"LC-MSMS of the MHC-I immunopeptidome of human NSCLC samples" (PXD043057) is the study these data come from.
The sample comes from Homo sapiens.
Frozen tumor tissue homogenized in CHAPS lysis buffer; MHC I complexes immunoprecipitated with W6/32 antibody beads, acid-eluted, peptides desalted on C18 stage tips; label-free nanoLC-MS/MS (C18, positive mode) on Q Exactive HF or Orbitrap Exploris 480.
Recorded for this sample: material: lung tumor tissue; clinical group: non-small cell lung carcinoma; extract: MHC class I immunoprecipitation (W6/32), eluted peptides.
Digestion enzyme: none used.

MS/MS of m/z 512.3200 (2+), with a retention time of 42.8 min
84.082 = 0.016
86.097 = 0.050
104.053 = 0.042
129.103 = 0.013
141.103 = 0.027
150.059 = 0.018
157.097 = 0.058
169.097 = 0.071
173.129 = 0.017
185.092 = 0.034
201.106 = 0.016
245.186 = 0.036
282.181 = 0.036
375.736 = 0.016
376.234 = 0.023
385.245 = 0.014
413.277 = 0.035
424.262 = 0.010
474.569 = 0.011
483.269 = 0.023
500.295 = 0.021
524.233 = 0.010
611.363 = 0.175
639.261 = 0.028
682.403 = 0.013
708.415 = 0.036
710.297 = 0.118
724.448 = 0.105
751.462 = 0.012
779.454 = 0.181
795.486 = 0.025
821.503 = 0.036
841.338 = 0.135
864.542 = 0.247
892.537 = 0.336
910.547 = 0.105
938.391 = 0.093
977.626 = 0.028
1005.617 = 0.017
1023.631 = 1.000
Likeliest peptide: APRSAKPALL - 0.99
Calculated monoisotopic mass: 1022.6237 Da | Intensity explained: 69% | Bonds covered: 6 of 9 | Organism: Homo sapiens | Precursor neutral mass: 1022.625 Da
Identified fragments:
84.082 immonium K-NH3
86.097 immonium L/I
141.103 a2
169.097 b2
245.186 y2
282.181 internal PAL
413.277 y4
483.269 b5
611.363 b6
708.415 b7
751.462 a8
779.454 b8
864.542 a9
892.537 b9
1023.631 precursor
Likely interfering peptide: SPMADRSMM (2+), giving y1 150.059, b2 185.092, y4 524.233, y5 639.261, y6 710.297, y7 841.338, y8 938.391